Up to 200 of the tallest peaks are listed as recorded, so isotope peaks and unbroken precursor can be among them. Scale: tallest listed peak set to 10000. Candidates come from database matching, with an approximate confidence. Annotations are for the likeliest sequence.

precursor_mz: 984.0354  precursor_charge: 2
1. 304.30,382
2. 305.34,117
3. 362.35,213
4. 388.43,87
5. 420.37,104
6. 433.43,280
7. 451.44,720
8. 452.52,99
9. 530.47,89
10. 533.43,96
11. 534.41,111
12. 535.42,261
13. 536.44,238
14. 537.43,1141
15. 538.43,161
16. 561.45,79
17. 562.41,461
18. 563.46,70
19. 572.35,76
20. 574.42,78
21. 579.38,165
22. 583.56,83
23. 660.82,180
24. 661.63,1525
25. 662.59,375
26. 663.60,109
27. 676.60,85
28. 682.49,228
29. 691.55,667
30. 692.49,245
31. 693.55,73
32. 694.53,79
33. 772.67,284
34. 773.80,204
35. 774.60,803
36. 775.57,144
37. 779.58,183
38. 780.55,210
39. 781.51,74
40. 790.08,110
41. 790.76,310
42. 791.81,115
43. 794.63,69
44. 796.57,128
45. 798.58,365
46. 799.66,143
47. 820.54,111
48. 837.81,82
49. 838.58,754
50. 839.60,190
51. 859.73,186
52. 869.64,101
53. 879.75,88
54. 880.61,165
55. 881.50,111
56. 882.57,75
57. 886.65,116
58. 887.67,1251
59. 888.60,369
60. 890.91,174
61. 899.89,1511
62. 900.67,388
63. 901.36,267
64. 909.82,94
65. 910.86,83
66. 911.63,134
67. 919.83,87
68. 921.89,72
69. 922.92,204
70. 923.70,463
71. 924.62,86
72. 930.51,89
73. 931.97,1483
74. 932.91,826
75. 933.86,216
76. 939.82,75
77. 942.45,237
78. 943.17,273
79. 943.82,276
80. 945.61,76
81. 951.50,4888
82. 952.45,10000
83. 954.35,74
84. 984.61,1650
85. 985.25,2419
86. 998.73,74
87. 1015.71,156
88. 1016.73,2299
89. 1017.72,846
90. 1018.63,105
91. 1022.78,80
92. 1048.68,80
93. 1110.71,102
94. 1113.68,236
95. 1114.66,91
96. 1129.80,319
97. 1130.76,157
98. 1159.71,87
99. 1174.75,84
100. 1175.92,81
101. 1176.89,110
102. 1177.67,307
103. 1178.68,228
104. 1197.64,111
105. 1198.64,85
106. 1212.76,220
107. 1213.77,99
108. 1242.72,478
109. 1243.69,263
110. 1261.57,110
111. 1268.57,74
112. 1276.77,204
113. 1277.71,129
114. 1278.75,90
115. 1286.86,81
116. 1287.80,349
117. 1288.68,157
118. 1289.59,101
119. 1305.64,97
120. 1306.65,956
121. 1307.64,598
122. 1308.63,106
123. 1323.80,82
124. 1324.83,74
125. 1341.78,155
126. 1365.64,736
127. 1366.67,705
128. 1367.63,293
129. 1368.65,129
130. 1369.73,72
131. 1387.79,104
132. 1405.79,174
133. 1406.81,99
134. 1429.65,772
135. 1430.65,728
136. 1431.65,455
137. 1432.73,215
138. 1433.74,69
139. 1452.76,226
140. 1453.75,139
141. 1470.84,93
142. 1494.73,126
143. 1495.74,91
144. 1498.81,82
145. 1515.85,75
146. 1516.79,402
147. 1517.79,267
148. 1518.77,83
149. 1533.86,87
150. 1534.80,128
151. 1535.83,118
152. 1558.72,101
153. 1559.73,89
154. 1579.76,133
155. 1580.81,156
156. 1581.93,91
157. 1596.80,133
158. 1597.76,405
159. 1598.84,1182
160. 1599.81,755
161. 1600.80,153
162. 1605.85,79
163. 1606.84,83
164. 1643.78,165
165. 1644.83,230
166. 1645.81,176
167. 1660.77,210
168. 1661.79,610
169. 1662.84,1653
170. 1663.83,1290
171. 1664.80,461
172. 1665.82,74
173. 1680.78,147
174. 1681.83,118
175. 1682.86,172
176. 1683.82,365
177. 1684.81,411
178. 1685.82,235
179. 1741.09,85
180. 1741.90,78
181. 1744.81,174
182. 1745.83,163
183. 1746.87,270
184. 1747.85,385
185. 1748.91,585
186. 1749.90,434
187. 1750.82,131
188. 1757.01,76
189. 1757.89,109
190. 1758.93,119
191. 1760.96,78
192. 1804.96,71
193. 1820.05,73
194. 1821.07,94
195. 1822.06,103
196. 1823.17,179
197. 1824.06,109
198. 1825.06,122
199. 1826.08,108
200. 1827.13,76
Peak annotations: 451.44 y1 +K[iTRAQ8plex], 661.63 y3 +PL, 790.76 y4 +E, 1016.73 y6 +PE, 1129.80 y7 +L, 1276.77 y8 +M[Oxidation], 362.35 b1 +[iTRAQ8plex]-G, 562.41 b3 +AE, 691.55 b4 +E, 838.58 b5 +M[Oxidation], 951.50 b6 +L, 1177.67 b8 +PE, 1306.65 b9 +E, 772.67 y4-18, 452.52 y1 isotope, 563.46 b3 isotope, 662.59 y3 isotope, 692.49 b4 isotope, 791.81 y4 isotope, 839.60 b5 isotope, 1017.72 y6 isotope, 1130.76 y7 isotope, 1178.68 b8 isotope, 1277.71 y8 isotope, 1307.64 b9 isotope
Best candidate: [iTRAQ8plex]-GAEEM[Oxidation]LPEEPLK[iTRAQ8plex]
Est. probability: 99%
Alternatives: none close
Mods: an iTRAQ 8-plex tag on the N-terminus, oxidation on M5 and an iTRAQ 8-plex tag on K12; Formula: C72[13C]14H143N19[15N]2O28S; Error: +1.0 ppm; Intensity explained: 24%; Bond coverage: 8 of 11; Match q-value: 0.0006

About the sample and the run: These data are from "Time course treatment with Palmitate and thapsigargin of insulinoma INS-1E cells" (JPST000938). Organism: Rattus rattus. Conditions of this sample: material: INS-1E insulinoma cells; strain: INS-1E. Cleavage enzyme: trypsin. Run on LTQ Orbitrap Velos, fragmented with CID. Fragment tolerance: 0.5 m/z.